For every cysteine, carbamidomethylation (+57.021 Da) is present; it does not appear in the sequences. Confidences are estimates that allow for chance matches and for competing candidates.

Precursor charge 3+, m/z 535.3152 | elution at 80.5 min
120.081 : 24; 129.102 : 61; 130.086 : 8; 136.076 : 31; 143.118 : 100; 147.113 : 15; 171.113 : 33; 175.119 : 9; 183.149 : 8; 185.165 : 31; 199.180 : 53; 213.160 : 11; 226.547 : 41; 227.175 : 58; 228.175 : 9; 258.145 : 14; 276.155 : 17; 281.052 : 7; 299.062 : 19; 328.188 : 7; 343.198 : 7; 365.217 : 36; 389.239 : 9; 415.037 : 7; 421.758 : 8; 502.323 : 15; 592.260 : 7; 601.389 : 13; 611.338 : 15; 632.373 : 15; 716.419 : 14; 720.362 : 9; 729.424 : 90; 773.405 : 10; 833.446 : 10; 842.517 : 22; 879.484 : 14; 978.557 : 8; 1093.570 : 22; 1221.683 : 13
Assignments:
y1: 147.113
y2: 276.155
y3: 389.239
y4: 502.323
y5: 601.389
y6: 716.419
y7: 879.484
y8: 978.557
y9: 1093.570
y10: 1221.683
y10(2+): 611.338
b2: 171.113
b13(2+): 729.424
y1-H2O: 129.102
y1-NH3: 130.086
y2-H2O: 258.145
a2: 143.118
internal VI-CO: 185.165
internal LI-CO: 199.180
internal VI: 213.160
internal LI: 227.175
internal DVL: 328.188
internal VKD: 343.198
imm. Y: 136.076
Possible sequences:
1) AVIVKDVYDVLIEK [0.99]
Modified residues: none
Calculated monoisotopic mass: 1602.9233 Da
Error: +0.3 ppm
Matched intensity: 73%
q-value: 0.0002
Protein's organism: Fervidobacterium changbaicum
Order not fixed by the main ion series: A1-V2, I3-V4

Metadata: In terms of species, the sample is from Fervidobacterium changbaicum. Recorded for this sample: strain: CBS-1; genome: CP026721. Proteins were proteolysed with trypsin. Instrument | Orbitrap Exploris 480.